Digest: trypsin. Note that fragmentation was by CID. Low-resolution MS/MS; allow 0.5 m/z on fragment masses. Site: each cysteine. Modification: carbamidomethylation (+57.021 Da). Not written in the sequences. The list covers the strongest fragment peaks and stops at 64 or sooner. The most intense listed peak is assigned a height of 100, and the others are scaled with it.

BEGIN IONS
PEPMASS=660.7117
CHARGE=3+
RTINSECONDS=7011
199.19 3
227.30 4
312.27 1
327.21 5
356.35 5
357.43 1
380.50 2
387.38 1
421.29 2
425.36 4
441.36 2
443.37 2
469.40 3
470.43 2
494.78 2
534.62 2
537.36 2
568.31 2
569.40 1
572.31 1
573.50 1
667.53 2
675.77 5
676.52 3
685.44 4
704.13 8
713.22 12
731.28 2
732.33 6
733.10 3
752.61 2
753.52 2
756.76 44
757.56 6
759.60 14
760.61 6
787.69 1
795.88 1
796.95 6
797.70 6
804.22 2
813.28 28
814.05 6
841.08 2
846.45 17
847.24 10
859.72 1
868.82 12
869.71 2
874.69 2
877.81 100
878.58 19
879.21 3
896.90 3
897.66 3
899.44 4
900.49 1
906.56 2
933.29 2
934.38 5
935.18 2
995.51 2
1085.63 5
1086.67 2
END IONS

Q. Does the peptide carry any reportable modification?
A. Nope.

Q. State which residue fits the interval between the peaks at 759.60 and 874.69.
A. A difference of 115.09 is observed; it matches aspartate (D), residue mass 115.03.

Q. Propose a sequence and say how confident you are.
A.
1) IIELSEPIPNDPIVFRK (prob. 99%)

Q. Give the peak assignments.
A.
y6: 759.60
y6 2+: 380.50
y7: 874.69
y9: 1085.63
y12 2+: 713.22
y13 2+: 756.76
y14 2+: 813.28
y15 2+: 877.81
b2: 227.30
b3: 356.35
b4: 469.40
b6: 685.44
y15-H2O 2+: 868.82
b6-H2O: 667.53
a2: 199.19
b3 iso1: 357.43
y6 iso1: 760.61
y9 iso1: 1086.67

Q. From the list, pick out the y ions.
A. y6, y7, y9, y12, y13, y14 and y15.